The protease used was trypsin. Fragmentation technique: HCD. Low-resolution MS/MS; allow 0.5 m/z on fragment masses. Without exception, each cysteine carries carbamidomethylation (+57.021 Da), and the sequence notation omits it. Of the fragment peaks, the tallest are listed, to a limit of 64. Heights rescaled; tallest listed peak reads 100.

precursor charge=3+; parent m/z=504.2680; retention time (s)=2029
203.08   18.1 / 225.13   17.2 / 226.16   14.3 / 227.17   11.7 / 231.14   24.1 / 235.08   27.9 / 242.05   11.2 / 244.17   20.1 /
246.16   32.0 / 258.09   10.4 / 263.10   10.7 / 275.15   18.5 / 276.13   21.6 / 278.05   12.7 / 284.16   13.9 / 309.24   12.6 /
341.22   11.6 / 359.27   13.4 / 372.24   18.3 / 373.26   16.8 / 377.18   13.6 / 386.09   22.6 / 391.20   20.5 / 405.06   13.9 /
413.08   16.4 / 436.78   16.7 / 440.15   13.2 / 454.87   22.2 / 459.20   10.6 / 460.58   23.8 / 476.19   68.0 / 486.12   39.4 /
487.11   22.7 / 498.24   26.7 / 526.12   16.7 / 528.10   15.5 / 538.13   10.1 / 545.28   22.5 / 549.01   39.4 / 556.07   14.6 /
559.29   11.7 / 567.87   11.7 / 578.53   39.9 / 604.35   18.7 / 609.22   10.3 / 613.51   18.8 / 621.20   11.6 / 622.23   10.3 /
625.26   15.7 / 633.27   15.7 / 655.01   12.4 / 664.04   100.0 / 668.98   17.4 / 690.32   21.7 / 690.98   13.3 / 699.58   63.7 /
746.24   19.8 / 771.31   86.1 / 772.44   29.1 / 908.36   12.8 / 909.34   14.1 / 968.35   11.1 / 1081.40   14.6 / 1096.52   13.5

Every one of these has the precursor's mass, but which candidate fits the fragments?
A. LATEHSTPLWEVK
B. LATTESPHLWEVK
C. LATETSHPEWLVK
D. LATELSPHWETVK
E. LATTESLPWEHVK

Select C (LATETSHPEWLVK).

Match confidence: 0.99
Fragment ions:
- 664.04: y11++
- 771.31: y6
- 699.58: y12++
- 549.01: y9++
- 246.16: y2
- 772.44: y6 13C
- 386.09: y6++
- 545.28: y4
- 454.87: y7++
- 613.51: y10++
- 633.27: b11++
- 1096.52: y9
- 359.27: y3
- 908.36: y7
- 567.87: b10-H2O++
- 341.22: y3-H2O
- 258.09: a3